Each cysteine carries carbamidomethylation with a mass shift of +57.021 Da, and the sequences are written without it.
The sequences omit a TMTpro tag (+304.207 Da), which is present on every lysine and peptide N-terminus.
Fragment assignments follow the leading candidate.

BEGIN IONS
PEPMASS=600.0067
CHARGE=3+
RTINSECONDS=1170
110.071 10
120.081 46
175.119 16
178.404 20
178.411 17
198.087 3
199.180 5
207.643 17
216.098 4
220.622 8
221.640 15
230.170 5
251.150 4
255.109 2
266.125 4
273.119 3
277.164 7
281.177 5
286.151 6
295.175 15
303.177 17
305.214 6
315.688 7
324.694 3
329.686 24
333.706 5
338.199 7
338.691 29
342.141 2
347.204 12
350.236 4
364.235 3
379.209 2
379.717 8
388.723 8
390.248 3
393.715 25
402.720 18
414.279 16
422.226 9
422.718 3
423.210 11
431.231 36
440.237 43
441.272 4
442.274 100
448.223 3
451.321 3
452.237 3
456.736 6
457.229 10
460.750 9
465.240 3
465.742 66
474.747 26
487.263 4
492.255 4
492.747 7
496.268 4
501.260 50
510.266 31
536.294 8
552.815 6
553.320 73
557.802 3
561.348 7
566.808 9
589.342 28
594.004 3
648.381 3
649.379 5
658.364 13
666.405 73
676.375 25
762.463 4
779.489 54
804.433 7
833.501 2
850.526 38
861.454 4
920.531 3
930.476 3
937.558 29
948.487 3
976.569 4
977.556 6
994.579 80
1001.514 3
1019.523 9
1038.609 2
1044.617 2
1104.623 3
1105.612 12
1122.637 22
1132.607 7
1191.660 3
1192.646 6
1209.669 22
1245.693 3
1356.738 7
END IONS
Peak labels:
- imm(H), 110.071
- imm(F), 120.081
- y1, 175.119
- internal-SQ-H2O, 198.087
- internal-SQ, 216.098
- y3^2, 220.622
- b1^2, 221.640
- internal-LH, 251.150
- internal-SQG-H2O, 255.109
- internal-HQ, 266.125
- internal-SQG, 273.119
- y4^2, 277.164
- y2-NH3, 286.151
- b2^2, 295.175
- y2, 303.177
- cleaved tag, 305.214
- b3-H2O^2, 329.686
- y5^2, 333.706
- b3^2, 338.691
- internal-ILH, 364.235
- internal-LHQ, 379.209
- y6^2, 390.248
- b4-H2O^2, 393.715
- b4^2, 402.720
- a1, 414.279
- b5-H2O^2, 422.226
- b5-NH3^2, 422.718
- y3-NH3, 423.210
- b5^2, 431.231
- y3, 440.237
- b1, 442.274
- b6-H2O^2, 465.742
- b6^2, 474.747
- b7-H2O^2, 501.260
- b7^2, 510.266
- y4-NH3, 536.294
- y10-H2O^2, 552.815
- y4, 553.320
- b8-H2O^2, 557.802
- a2, 561.348
- b8^2, 566.808
- b2, 589.342
- precursor-H2O^3, 594.004
- a3, 648.381
- y5-NH3, 649.379
- b3-H2O, 658.364
- y5, 666.405
- b3, 676.375
- y6-NH3, 762.463
- y6, 779.489
- b4, 804.433
- y7-NH3, 833.501
- y7, 850.526
- b5, 861.454
- y8-NH3, 920.531
- b6-H2O, 930.476
- y8, 937.558
- b6, 948.487
- y9-H2O, 976.569
- y9-NH3, 977.556
- y9, 994.579
- b7-H2O, 1001.514
- b7, 1019.523
- y10-H2O, 1104.623
- y10-NH3, 1105.612
- y10, 1122.637
- b8, 1132.607
- y11-H2O, 1191.660
- y11-NH3, 1192.646
- y11, 1209.669
- b9, 1245.693
- y12, 1356.738
Plausible peptides:
1. HFSQGSALILHQR: very strong
Formula: C74[13C]7H129N23[15N]2O21; Calculated mass: 1796.9970 Da; Explained intensity: 87%; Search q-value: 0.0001; Neutral mass: 1796.998 Da; Order not shown by the fragments: none

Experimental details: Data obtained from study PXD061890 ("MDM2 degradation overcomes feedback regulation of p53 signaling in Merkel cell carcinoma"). Sample source (organism): Homo sapiens. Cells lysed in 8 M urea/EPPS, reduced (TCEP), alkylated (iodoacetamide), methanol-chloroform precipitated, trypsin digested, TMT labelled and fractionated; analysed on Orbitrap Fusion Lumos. Proteolysis was carried out with trypsin. Tandem mass spectra were obtained on Orbitrap Fusion Lumos by means of HCD fragmentation.